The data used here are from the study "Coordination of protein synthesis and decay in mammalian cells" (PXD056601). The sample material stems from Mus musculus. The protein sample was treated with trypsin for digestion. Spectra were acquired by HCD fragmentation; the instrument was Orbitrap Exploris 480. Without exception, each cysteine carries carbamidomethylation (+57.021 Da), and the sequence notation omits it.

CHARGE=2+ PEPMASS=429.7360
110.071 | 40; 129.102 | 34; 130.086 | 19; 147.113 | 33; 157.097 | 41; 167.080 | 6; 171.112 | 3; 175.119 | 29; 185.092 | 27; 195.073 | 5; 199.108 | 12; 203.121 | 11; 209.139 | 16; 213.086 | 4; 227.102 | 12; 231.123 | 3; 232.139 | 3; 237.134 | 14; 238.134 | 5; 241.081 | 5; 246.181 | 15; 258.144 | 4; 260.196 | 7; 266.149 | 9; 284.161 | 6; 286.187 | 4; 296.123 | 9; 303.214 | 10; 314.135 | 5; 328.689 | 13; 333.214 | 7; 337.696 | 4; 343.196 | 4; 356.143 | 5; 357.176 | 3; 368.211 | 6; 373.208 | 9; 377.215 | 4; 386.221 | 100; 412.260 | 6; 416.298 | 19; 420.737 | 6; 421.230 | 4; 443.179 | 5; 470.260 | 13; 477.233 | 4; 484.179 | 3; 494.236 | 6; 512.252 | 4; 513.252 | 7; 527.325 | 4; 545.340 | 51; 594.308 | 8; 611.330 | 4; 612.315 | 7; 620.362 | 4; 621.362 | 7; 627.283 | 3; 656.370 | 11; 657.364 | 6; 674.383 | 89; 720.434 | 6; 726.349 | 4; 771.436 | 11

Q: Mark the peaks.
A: 175.119 = y1 +R | 303.214 = y2 +K | 416.298 = y3 +I | 545.340 = y4 +E | 674.383 = y5 +E | 337.696 = y5 2+ | 771.436 = y6 +P | 386.221 = y6 2+ | 185.092 = b2 +SP | 314.135 = b3 +E | 443.179 = b4 +E | 286.187 = y2-NH3 | 527.325 = y4-H2O | 656.370 = y5-H2O | 328.689 = y5-H2O 2+ | 377.215 = y6-H2O 2+ | 167.080 = b2-H2O | 296.123 = b3-H2O | 157.097 = a2 | 420.737 = parent-H2O 2+ | 199.108 = internal PE-CO | 227.102 = internal PE | 356.143 = internal PEE

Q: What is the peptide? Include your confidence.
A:
  SPEEIKR - high

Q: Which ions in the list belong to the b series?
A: b2, b3 and b4.

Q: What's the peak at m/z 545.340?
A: m/z 545.340 is due to y4, that is, the last 4 residues (EIKR), charge 1+.

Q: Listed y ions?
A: y1, y2, y3, y4, y5 and y6.